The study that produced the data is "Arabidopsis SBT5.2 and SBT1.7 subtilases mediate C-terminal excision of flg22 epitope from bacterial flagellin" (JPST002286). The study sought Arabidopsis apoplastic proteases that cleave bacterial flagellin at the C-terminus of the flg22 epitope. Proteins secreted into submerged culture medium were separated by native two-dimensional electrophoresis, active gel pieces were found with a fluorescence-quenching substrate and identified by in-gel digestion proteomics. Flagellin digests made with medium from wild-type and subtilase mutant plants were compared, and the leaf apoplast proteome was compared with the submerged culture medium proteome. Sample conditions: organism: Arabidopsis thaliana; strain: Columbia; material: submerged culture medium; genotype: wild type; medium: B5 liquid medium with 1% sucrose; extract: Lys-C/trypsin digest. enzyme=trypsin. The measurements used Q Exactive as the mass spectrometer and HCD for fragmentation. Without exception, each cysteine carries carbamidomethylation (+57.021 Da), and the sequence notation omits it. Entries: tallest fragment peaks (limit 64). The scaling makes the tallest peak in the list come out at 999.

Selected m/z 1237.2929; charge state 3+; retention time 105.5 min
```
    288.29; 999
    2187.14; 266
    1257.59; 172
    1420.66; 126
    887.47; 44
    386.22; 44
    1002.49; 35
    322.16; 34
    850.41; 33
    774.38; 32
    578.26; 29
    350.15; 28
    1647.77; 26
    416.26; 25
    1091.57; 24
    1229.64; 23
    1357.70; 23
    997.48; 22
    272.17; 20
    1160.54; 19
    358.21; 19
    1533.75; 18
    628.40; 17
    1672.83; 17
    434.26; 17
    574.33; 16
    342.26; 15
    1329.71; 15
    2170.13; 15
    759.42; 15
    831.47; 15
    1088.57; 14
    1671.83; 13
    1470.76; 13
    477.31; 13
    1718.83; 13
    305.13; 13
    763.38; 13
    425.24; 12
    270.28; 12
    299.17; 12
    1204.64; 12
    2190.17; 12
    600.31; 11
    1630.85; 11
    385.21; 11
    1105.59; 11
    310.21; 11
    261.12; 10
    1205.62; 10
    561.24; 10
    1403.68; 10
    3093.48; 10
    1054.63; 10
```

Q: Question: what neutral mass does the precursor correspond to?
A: 3708.857 Da, where the mass equals 3 times (m/z − 1.00728).

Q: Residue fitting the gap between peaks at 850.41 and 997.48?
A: The distance between the peaks is 147.07, which fits the residue mass of phenylalanine (F), 147.07.

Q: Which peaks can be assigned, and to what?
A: 272.17 = y2, 386.22 = y3, 600.31 = y5, 763.38 = y6, 850.41 = y7, 997.48 = y8, 1160.54 = y9, 1257.59 = y10, 1420.66 = y11, 1533.75 = y12, 1647.77 = y13, 1718.83 = y14, 350.15 = b2, 578.26 = b4, 774.38 = b6, 887.47 = b7, 1091.57 = b9, 1204.64 = b10, 1403.68 = y25-17^2+, 322.16 = a2, 299.17 = int. LAN, 310.21 = int. PVI, 425.24 = int. IDPV

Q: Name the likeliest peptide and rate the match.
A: WYIDPVIGFLTSTNSALLANIYPYFSYVDNPR
Match confidence: 99%

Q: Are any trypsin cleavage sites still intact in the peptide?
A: None present.

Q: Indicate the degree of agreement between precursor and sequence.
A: The expected m/z is 1237.2908, making the error +1.7 ppm.